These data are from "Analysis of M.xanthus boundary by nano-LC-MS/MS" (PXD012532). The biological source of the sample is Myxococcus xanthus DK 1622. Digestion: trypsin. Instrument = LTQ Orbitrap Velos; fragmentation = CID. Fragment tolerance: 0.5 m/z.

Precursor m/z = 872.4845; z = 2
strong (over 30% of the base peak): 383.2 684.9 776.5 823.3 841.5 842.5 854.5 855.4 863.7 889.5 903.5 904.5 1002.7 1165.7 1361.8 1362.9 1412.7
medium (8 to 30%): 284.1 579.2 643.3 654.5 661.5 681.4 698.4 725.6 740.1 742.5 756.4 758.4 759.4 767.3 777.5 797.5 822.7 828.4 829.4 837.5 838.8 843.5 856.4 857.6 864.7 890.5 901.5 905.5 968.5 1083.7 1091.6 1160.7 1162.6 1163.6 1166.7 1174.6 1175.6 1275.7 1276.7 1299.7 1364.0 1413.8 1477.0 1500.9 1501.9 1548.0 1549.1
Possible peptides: {"VPADPVYLLDQTATIK": "99%"}
PTMs: none; Formula: C80H130N18O25; Theoretical neutral mass: 1742.9455 Da; Error: +5.2 ppm; Explained intensity: 39%; Bond coverage: 8 of 15; Protein's organism: Myxococcus xanthus; Specificity: one end was not made by the enzyme; Stretches of unproven order: A3-D4, P5-V6, Q11-K16
Peaks accounted for: 661.5 is y6, 776.5 is y7, 889.5 is y8, 1002.7 is y9, 1165.7 is y10, 1361.8 is y12, 681.4 is y12^2, 1548.0 is y14, 823.3 is y15^2, 383.2 is b4, 742.5 is b7, 968.5 is b9, 1083.7 is b10, 758.4 is y7-H2O, 759.4 is y7-NH3, 837.5 is b8-H2O, 863.7 is precursor-H2O^2, 777.5 is y7 M+1, 890.5 is y8 M+1, 1166.7 is y10 M+1, 1362.9 is y12 M+1